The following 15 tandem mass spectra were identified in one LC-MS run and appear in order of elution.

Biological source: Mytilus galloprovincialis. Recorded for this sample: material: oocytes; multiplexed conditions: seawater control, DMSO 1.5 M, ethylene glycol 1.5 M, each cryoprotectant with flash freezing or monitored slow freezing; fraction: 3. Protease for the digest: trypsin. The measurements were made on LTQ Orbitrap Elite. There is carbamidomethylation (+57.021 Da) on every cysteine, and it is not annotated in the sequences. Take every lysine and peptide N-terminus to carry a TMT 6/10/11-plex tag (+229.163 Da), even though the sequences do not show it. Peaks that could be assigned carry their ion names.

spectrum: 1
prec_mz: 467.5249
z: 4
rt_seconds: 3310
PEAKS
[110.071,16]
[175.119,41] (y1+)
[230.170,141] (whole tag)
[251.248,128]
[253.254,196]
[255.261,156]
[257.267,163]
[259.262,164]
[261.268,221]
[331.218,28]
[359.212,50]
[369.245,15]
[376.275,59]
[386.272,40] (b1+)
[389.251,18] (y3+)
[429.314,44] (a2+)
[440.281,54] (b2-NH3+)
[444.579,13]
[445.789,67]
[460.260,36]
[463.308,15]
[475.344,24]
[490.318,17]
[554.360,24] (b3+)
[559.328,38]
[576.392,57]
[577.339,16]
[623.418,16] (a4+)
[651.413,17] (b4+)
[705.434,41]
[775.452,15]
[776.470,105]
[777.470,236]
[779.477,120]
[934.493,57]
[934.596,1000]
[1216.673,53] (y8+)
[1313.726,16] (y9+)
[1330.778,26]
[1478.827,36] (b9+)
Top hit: RAPPPEKEDTIR
Estimated probability: 90%
Intensity explained: 14%; Bond coverage: 5 of 11; Neutral mass: 1866.070 Da; Stretches of unproven order: A2-P3, P5-D9, T10-I11

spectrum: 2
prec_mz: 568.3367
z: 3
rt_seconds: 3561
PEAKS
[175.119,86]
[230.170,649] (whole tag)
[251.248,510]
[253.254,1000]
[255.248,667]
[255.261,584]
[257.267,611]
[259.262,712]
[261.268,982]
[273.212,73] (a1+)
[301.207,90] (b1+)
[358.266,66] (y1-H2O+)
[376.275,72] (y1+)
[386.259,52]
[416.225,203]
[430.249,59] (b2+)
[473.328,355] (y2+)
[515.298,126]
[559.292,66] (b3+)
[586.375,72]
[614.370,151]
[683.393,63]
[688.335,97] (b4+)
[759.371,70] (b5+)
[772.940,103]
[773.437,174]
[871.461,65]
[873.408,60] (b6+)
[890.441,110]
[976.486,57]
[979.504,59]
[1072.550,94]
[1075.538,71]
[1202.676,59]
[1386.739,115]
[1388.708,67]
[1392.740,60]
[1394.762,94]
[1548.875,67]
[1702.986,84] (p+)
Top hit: AEEEANKPK
Estimated probability: 90%
Intensity explained: 20%; Bond coverage: 8 of 8; Neutral mass: 1701.988 Da; Stretches of unproven order: none

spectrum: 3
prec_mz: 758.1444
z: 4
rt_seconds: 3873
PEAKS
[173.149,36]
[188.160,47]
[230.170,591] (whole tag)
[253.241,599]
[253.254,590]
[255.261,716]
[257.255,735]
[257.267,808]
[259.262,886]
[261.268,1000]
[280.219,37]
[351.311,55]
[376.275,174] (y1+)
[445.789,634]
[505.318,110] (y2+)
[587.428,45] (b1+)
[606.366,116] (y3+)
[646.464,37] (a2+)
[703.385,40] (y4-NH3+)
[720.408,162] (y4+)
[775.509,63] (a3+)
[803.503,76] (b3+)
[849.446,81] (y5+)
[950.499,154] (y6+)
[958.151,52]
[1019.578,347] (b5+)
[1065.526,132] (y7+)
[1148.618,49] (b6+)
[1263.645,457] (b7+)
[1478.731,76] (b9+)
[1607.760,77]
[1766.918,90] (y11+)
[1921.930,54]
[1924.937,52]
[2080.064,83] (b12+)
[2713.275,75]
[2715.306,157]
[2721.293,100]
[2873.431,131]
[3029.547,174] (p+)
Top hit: KSETDEDTNEKDTENTEK
Estimated probability: 99%
Intensity explained: 31%; Bond coverage: 13 of 17; Neutral mass: 3028.548 Da; Stretches of unproven order: S2-E3, T4-D5, T8-N9, E10-K11

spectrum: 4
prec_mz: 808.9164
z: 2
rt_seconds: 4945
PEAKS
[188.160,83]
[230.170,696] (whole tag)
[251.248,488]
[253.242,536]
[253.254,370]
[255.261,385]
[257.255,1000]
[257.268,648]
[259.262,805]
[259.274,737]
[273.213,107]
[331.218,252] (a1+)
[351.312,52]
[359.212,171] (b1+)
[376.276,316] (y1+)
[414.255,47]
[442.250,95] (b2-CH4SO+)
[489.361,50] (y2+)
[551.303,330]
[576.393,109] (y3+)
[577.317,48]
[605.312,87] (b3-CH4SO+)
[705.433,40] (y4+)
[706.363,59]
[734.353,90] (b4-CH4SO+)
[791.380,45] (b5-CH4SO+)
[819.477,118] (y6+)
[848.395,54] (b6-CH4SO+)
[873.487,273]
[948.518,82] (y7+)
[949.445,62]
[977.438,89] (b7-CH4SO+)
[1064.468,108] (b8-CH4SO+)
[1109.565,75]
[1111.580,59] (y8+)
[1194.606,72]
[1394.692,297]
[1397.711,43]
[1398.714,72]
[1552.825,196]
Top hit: EM[+15.9949]YEGGESIK
Estimated probability: 90%
Intensity explained: 27%; Bond coverage: 8 of 9; Neutral mass: 1615.818 Da; Stretches of unproven order: none

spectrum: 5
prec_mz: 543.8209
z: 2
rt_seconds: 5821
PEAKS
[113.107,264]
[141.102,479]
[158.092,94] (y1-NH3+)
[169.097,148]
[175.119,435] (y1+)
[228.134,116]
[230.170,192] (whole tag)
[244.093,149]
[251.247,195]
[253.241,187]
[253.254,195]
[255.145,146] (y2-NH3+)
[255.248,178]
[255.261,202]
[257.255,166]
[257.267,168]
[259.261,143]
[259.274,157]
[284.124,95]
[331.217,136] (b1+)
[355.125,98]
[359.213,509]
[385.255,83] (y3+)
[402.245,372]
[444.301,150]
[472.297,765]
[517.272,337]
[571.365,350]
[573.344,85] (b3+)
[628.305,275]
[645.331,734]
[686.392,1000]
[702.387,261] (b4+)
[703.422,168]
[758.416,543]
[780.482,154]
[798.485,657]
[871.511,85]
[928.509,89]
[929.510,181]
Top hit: TELELPR
Estimated probability: 90%
Intensity explained: 13%; Bond coverage: 4 of 6; Neutral mass: 1085.627 Da; Stretches of unproven order: E2-L3, L5-P6

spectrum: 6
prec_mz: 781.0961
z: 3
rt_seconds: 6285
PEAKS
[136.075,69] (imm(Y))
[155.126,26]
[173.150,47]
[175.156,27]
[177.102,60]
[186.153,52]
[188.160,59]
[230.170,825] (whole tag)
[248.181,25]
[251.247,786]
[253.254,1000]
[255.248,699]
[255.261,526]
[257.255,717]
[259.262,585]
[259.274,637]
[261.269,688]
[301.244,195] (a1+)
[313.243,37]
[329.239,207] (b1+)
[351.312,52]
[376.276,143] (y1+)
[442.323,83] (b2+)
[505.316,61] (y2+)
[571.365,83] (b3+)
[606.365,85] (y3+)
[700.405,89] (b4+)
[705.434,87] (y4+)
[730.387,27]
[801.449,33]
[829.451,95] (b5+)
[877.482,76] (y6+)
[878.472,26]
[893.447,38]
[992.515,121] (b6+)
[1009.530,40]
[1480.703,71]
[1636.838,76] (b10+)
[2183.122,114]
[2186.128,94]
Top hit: VLEEEYKDGDVTEK
Estimated probability: 99%
Intensity explained: 26%; Bond coverage: 11 of 13; Neutral mass: 2340.266 Da; Stretches of unproven order: K7-D8, G9-D10

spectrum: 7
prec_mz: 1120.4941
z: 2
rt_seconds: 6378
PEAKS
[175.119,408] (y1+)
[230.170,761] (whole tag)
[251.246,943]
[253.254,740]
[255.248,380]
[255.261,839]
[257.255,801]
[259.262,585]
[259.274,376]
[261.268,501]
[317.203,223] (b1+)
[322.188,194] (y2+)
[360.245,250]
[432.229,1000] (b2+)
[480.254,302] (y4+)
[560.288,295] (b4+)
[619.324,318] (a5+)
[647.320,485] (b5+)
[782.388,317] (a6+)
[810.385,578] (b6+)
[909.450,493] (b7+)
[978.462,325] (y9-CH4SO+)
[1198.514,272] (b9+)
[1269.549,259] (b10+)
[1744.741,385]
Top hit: SDAGSYVCEATNEM[+15.9949]GTFR
Estimated probability: 99%
Intensity explained: 52%; Bond coverage: 11 of 17; Neutral mass: 2238.974 Da; Stretches of unproven order: A3-G4, C8-E9, T11-M14, G15-T16

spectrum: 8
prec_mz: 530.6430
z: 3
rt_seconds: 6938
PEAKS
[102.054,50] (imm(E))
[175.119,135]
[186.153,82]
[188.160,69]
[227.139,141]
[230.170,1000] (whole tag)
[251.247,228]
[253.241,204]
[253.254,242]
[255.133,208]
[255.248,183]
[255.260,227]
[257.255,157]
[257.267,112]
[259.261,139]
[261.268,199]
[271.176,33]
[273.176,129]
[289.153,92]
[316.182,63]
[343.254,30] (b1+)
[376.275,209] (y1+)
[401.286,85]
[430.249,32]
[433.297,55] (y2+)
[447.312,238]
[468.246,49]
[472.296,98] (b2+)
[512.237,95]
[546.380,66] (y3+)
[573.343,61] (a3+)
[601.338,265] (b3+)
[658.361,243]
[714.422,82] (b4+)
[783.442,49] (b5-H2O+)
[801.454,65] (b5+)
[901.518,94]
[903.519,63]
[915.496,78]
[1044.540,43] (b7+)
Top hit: IEELSENIGK
Estimated probability: 99%
Intensity explained: 36%; Bond coverage: 8 of 9; Neutral mass: 1588.907 Da; Stretches of unproven order: E6-N7

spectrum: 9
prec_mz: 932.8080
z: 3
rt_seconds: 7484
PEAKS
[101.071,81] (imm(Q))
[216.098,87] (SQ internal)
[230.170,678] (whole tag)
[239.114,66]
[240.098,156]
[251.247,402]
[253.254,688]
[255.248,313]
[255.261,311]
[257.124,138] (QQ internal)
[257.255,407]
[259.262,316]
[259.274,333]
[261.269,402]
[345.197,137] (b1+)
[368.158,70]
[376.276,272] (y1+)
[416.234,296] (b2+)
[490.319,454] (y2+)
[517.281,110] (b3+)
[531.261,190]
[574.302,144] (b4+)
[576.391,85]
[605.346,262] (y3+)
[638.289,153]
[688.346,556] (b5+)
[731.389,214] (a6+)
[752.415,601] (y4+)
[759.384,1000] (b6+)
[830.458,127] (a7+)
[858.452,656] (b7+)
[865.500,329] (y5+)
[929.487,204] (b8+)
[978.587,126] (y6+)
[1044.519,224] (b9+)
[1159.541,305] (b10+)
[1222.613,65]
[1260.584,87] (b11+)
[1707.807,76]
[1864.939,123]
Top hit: DATGNAVADDTSSQQQLIFDNK
Estimated probability: 99%
Intensity explained: 63%; Bond coverage: 17 of 21; Neutral mass: 2795.402 Da; Stretches of unproven order: S12-Q16

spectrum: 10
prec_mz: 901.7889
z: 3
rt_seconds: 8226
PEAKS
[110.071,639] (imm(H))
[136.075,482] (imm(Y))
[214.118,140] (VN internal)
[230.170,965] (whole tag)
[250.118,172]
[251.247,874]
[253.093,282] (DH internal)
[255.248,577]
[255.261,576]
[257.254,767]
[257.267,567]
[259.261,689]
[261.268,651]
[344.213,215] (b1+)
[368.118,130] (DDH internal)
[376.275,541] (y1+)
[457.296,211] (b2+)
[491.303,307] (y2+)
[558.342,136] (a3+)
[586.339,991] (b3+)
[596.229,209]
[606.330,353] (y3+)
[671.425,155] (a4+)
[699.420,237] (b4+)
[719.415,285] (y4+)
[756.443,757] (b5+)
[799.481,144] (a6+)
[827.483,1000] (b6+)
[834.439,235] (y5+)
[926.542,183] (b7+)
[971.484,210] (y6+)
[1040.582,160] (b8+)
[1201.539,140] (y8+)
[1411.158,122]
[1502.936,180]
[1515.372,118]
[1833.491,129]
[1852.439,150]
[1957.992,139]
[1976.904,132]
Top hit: NIEIGAVNYADLDDHDIDDK
Estimated probability: 99%
Intensity explained: 60%; Bond coverage: 15 of 19; Neutral mass: 2702.345 Da; Stretches of unproven order: Y9-L12

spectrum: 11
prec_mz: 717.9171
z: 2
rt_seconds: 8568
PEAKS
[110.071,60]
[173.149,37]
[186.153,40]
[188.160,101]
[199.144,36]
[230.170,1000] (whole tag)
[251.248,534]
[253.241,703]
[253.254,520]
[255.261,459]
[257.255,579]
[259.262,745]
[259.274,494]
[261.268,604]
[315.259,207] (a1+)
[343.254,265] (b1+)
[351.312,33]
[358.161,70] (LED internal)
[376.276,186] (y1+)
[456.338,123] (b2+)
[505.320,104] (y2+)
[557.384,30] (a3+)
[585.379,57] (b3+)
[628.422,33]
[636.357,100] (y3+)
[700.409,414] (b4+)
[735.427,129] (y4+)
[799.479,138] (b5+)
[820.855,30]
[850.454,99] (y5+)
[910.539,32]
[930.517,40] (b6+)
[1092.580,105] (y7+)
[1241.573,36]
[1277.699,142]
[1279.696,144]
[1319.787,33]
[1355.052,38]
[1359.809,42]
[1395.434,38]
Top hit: ILEDVMEK
Estimated probability: 99%
Intensity explained: 36%; Bond coverage: 7 of 7; Neutral mass: 1433.820 Da; Stretches of unproven order: none

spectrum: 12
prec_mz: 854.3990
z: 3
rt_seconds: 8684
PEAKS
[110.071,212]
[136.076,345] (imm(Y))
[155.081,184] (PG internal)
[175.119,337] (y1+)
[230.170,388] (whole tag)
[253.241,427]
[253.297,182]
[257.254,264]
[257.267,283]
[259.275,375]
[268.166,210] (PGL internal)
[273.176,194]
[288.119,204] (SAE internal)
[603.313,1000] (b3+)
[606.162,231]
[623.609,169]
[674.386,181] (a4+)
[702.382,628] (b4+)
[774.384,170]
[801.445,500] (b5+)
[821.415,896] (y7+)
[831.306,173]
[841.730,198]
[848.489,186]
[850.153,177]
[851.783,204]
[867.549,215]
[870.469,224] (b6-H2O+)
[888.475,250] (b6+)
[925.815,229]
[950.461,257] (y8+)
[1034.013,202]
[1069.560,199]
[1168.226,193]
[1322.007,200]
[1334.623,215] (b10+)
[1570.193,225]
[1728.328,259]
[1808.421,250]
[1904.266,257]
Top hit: VCNVVSAEMDNYEPGLYTDR
Estimated probability: 90%
Intensity explained: 51%; Bond coverage: 8 of 19; Neutral mass: 2560.175 Da; Stretches of unproven order: V1-N3, A7-D10, N11-Y12, P14-D19

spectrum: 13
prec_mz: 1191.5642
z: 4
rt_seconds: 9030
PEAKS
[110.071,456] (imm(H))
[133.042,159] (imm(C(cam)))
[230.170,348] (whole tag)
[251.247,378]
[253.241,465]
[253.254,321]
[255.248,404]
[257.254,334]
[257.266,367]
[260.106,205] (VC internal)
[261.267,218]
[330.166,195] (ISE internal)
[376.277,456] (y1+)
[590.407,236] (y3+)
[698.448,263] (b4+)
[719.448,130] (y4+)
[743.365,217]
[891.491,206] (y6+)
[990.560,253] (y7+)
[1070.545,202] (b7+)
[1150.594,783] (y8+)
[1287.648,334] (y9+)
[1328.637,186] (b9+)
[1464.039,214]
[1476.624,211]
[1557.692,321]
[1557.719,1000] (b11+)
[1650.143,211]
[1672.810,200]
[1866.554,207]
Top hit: AQIRPCDEENDAVCSDGISELIVCDDATIHCVGDETIK
Estimated probability: 90%
Intensity explained: 57%; Bond coverage: 11 of 37; Neutral mass: 4762.228 Da; Stretches of unproven order: A1-R4, P5-D7, N10-D11, A12-I29, G33-D34, T36-I37

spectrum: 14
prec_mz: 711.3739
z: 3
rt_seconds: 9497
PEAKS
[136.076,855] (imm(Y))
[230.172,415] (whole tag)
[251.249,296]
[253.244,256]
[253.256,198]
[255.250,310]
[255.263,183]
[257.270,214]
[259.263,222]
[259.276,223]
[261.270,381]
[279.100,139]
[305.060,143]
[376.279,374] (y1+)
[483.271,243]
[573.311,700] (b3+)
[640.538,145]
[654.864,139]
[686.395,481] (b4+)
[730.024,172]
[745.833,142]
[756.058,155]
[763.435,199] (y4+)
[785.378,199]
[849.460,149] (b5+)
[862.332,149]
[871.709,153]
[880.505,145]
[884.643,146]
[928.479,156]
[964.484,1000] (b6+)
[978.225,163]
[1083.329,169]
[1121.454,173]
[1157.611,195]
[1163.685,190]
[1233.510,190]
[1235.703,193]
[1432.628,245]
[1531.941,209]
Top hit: LDDIYDLEYQCVK
Estimated probability: 95%
Intensity explained: 40%; Bond coverage: 6 of 12; Neutral mass: 2131.100 Da; Stretches of unproven order: L1-D3, L7-Y9, Q10-V12

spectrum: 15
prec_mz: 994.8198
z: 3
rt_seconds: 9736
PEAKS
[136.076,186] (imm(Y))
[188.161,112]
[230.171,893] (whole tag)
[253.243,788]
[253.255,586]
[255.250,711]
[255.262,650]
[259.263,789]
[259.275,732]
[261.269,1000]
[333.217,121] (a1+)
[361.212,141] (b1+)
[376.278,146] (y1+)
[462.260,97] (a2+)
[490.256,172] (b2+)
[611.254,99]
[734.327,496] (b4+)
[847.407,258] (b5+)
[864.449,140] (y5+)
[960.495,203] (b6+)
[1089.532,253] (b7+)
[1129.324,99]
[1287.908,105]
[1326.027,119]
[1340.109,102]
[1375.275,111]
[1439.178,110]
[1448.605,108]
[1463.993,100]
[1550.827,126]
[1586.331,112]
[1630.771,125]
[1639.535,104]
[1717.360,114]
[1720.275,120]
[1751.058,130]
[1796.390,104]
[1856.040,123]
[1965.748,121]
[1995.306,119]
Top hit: MEEDLLEGYDRDYFLETEEK
Estimated probability: 90%
Intensity explained: 29%; Bond coverage: 8 of 19; Neutral mass: 2981.438 Da; Stretches of unproven order: E3-D4, G8-L15, E16-E19